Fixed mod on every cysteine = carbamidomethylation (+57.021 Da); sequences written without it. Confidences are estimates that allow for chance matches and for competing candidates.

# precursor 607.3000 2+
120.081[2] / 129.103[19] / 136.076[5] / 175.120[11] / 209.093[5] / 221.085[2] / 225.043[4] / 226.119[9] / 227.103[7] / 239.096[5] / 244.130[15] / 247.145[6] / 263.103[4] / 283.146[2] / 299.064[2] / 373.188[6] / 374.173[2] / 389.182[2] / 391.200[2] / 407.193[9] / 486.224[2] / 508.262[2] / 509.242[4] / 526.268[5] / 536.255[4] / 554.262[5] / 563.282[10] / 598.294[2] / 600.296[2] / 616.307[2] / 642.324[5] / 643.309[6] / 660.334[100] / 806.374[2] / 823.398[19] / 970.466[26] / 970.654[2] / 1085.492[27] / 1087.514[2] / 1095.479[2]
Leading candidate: KDFYPGTTER (0.99)
Mods: none | Chemical formula: C54H80N14O18 | Monoisotopic mass: 1212.5775 Da | Matched intensity: 80% | Neutral mass: 1212.585 Da | Residues whose order the peaks leave open: G6-E9
Annotation:
- y6, 660.334
- y9, 1085.492
- y8, 970.466
- y7, 823.398
- b2, 244.130
- y1, 175.120
- y5, 563.282
- b2-H2O, 226.119
- b2-NH3, 227.103
- b3-H2O, 373.188
- y6-NH3, 643.309
- b4, 554.262
- y6-H2O, 642.324
- immonium Y, 136.076
- a4, 526.268
- internal DF, 263.103
- b4-H2O, 536.255
- internal PGTTE, 486.224
- b3-NH3, 374.173
- b3, 391.200
- immonium F, 120.081
- precursor-H2O 2+, 598.294
- y7-NH3, 806.374

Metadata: The biological material was derived from Homo sapiens. Method used for fragmentation: HCD.